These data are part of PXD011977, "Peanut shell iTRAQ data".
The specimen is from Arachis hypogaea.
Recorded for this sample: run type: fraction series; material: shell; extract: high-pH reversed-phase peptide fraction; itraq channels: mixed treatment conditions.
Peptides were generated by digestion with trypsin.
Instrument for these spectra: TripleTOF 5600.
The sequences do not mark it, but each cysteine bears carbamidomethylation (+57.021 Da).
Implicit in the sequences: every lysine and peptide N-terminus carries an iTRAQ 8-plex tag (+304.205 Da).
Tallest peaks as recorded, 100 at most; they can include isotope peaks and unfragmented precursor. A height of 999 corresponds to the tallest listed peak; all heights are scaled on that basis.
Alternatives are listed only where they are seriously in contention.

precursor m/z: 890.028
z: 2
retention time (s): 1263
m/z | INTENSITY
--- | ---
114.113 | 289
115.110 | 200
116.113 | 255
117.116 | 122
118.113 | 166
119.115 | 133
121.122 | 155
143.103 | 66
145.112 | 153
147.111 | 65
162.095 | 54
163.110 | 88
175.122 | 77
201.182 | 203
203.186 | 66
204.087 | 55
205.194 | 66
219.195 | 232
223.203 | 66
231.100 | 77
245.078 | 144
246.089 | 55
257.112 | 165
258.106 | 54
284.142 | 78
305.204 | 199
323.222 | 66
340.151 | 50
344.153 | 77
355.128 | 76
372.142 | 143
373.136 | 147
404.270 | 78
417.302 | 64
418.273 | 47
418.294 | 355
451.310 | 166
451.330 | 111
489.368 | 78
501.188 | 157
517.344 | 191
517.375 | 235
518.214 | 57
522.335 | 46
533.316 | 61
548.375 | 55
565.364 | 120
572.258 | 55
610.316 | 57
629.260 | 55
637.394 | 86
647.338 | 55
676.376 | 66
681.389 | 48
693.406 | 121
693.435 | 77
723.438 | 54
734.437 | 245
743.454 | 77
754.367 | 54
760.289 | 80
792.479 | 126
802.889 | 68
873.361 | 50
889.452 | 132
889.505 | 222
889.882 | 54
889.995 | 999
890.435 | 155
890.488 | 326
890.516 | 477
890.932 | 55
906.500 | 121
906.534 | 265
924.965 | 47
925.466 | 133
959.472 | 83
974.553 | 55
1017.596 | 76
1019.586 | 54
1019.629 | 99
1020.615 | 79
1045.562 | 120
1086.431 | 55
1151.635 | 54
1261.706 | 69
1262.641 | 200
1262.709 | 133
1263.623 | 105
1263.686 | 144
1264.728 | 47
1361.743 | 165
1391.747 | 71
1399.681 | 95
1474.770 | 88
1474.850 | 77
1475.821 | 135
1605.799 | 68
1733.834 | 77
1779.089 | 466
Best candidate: IVPEGSSAPWK
Assignment confidence: confident, 99%
Modified residues: only the fixed ones | Chemical formula: C68[13C]14H131N19[15N]2O22 | Theoretical neutral mass: 1778.0188 Da | Cleavages seen: 7 of 10 | Protein match: Secondary thiamine-phosphate synthase enzyme (Ahy_B04g070768, A0A444ZIV6) | Organism: Arachis hypogaea | Precursor neutral mass: 1778.041 Da
Assigned peaks: y1 at 451.31; y2 at 637.39; y3 at 734.44; y9 at 1262.64; y10 at 1361.74; b1 at 418.29; b2 at 517.38; b4 at 743.45; b7 at 974.55; b8 at 1045.56; a2 at 489.37; tag reporter at 114.11; tag reporter at 115.11; tag reporter at 116.11; tag reporter at 117.12; tag reporter at 118.11; tag reporter at 119.12; tag reporter at 121.12